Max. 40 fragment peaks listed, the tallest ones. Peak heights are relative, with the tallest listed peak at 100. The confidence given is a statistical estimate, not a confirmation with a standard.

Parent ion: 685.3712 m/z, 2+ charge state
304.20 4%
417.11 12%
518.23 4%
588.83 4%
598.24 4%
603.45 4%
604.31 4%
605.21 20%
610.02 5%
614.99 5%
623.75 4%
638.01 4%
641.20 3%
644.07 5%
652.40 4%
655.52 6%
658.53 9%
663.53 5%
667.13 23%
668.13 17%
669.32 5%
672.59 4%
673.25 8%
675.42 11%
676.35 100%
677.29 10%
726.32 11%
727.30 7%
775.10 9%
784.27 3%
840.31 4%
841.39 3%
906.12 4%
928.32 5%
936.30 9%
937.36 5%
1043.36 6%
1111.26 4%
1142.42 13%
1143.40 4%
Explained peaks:
417.11 y3 +IER
726.32 y6 +PLV
928.32 y8 +SD
1043.36 y9 +D
1142.42 y10 +V
644.07 b6
936.30 b9-NH3
676.35 prec-H2O++
937.36 b9-NH3 iso1
1143.40 y10 iso1
Candidates:
1. QVVDSDPLVIER, near certain, 99%
Calculated mass: 1368.7249 Da; Bonds covered: 5 of 11; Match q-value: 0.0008

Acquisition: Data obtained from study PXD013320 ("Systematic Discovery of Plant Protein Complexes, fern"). Sample species: Ceratopteris richardii. Conditions of this sample: run type: fraction series; material: frond extract; extract: native extract, size exclusion chromatography. For digestion, trypsin was used. MS instrument: Orbitrap Fusion. Fragment tolerance: 0.5 m/z.